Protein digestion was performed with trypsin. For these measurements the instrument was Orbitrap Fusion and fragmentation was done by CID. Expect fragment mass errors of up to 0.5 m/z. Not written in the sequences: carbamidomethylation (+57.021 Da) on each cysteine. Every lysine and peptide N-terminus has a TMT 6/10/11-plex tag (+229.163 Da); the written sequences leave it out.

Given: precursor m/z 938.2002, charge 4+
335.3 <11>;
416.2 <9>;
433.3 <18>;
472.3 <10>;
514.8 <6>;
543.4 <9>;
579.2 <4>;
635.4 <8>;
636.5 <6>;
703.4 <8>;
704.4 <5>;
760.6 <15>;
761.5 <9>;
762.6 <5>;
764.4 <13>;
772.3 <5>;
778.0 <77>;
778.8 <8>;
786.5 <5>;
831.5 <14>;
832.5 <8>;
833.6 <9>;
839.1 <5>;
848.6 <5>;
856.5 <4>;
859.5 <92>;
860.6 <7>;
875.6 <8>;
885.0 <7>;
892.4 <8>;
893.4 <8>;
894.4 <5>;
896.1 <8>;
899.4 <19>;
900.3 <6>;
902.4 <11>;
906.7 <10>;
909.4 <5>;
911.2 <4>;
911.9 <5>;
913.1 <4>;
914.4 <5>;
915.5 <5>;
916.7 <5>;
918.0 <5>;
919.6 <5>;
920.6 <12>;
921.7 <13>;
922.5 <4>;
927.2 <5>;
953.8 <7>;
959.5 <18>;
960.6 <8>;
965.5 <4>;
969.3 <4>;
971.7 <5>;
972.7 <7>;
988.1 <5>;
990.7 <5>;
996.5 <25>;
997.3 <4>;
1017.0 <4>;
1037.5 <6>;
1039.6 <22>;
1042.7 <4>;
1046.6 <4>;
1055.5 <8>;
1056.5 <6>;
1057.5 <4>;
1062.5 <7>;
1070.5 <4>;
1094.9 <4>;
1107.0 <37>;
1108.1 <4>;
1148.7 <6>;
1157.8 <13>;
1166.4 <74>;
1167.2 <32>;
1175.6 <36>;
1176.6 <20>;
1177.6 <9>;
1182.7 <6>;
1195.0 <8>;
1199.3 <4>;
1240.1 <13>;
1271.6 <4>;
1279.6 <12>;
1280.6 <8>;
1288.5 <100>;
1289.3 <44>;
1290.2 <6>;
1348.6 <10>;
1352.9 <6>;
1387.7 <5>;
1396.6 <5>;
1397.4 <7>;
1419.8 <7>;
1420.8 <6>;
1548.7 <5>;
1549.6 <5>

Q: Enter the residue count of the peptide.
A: It contains 29 residues.

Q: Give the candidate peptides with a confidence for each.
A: EIACGAQSEPFPCMTPRPEGLHYQESDGK, 99%

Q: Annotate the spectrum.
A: {"y2-NH3 or b6(2+)": 416.2, "y2": 433.3, "b2": 472.3, "b3": 543.4, "y4": 635.4, "b4": 703.4, "b4 13C": 704.4, "y5": 764.4, "y18(3+)": 778.0, "b6": 831.5, "b6 13C": 832.5, "y20(3+)": 859.5, "y6-NH3": 875.6, "y6": 892.4, "b22(3+)": 899.4, "y21(3+)": 902.4, "y14(2+)": 921.7, "b7": 959.5, "b7 13C": 960.6, "b24(3+)": 996.5, "b8": 1046.6, "y7": 1055.5, "y7 13C": 1056.5, "y18(2+)": 1166.4, "b9": 1175.6, "b9 13C": 1176.6, "b19(2+)": 1195.0, "y20(2+)": 1288.5, "b22(2+)": 1348.6, "y21(2+)": 1352.9, "b11": 1419.8}

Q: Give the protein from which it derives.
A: Microtubule-actin cross-linking factor 1, isoforms 1/2/3/4/5 (MACF1, Q9UPN3), residues 3097 to 3125.